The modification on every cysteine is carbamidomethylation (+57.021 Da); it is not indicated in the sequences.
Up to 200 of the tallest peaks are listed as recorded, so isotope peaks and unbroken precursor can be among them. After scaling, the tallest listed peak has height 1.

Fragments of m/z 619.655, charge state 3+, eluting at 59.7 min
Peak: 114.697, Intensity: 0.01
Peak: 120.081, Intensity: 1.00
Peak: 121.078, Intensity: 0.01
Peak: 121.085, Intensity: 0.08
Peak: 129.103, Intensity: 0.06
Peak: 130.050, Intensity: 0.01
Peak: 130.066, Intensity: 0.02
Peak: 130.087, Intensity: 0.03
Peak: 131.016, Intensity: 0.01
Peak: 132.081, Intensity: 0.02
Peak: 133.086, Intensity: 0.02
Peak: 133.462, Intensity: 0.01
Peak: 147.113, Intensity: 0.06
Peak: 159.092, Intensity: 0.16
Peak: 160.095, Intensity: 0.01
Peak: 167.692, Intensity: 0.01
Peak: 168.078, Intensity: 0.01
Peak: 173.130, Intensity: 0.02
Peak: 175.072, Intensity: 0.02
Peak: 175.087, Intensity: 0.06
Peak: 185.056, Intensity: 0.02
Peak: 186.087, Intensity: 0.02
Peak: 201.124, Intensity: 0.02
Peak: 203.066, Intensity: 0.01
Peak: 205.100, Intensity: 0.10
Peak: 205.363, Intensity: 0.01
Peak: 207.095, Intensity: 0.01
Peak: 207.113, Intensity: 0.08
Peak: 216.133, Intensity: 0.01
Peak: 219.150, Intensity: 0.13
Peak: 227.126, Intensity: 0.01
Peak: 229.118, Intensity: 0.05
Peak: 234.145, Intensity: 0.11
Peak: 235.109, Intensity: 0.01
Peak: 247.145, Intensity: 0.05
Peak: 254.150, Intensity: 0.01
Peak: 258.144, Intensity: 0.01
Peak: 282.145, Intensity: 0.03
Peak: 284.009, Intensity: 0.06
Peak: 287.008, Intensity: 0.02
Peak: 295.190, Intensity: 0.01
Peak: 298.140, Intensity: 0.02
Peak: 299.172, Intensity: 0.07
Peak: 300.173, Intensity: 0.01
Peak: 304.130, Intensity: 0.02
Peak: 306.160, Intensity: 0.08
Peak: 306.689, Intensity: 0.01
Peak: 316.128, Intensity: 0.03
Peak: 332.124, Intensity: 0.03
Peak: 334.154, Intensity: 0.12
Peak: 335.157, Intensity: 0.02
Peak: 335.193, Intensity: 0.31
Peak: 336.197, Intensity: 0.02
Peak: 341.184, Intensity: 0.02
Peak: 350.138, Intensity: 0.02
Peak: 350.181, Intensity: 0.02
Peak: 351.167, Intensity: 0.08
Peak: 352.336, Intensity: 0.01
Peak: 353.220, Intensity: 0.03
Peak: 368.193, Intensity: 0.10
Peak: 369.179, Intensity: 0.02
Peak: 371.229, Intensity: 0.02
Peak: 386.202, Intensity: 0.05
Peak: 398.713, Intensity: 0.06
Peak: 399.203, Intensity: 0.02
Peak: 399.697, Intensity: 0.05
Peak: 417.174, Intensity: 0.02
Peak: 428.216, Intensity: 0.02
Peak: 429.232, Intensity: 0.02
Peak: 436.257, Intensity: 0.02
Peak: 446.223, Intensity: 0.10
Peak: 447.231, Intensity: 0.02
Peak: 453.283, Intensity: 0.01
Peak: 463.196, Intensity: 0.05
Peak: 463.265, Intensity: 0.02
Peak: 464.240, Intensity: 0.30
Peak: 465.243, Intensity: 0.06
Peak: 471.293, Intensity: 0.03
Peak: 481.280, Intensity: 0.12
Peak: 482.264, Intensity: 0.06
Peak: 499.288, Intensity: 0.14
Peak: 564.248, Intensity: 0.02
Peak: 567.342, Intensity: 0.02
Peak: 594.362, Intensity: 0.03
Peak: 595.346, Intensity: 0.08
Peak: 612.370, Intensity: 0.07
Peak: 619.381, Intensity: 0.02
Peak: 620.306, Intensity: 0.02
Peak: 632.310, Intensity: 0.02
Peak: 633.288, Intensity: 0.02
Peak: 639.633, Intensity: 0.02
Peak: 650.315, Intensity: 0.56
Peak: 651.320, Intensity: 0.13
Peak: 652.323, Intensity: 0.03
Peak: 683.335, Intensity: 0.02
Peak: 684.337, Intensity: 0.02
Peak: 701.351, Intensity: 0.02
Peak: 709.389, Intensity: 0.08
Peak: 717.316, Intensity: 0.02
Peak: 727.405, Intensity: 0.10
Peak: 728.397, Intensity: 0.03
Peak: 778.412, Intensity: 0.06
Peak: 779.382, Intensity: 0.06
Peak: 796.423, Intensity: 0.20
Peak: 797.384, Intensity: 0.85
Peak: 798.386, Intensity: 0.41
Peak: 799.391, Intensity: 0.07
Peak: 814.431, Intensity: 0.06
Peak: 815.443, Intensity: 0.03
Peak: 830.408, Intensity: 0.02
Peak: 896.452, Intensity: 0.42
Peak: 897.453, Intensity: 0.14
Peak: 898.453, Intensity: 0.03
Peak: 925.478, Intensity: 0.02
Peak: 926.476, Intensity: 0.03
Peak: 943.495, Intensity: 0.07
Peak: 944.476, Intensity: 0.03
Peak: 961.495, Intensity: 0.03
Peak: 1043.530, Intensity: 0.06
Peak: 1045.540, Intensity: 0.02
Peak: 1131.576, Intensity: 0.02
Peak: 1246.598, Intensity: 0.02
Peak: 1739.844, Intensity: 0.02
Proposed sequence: QGLSLIDSFVFWETSK 0.99
Mods: none
Formula: C87H129N19O26
Theoretical neutral mass: 1855.9356 Da
Bonds covered: 14 of 15
Species: Homo sapiens
Precursor neutral mass: 1855.943 Da
What each peak is: y1 = 147.113, y2 = 234.145, y3 = 335.193, y4 = 464.240, y5 = 650.315, y6 = 797.384, y7 = 896.452, y8 = 1043.530, b2 = 186.087, b3 = 299.172, b4 = 386.202, b5 = 499.288, b6 = 612.370, b7 = 727.405, b8 = 814.431, b9 = 961.495, y1-H2O = 129.103, y1-NH3 = 130.087, y2-H2O = 216.133, y4-H2O = 446.223, y5-H2O = 632.310, y5-NH3 = 633.288, b2-H2O = 168.078, b3-NH3 = 282.145, b4-H2O = 368.193, b4-NH3 = 369.179, b5-H2O = 481.280, b5-NH3 = 482.264, b6-H2O = 594.362, b6-NH3 = 595.346, b7-H2O = 709.389, b8-H2O = 796.423, b9-H2O = 943.495, b9-NH3 = 944.476, a5 = 471.293, internal-LS-CO = 173.130, internal-DS-CO = 175.072, internal-DS-H2O = 185.056, internal-LS = 201.124, internal-DS = 203.066, internal-SF-CO = 207.113, internal-FV-CO = 219.150, internal-ID = 229.118, internal-SF = 235.109, internal-FV = 247.145, internal-GLS = 258.144, internal-FW-CO = 306.160, internal-WE = 316.128, internal-FW = 334.154, internal-GLSL = 371.229, internal-WET = 417.174, internal-SLID = 429.232, internal-FWE = 463.196, internal-FWET = 564.248, Imm-F = 120.081, Imm-F 13C = 121.085, b3 13C = 300.173, internal-FW 13C = 335.157, y3 13C = 336.197, y4 13C = 465.243, y5 13C = 651.320, y5 13C2 = 652.323, y6 13C = 798.386, y6 13C2 = 799.391, y7 13C = 897.453, y7 13C2 = 898.453

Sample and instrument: organism=Homo sapiens. Peptides were generated by digestion with trypsin. These are HCD spectra.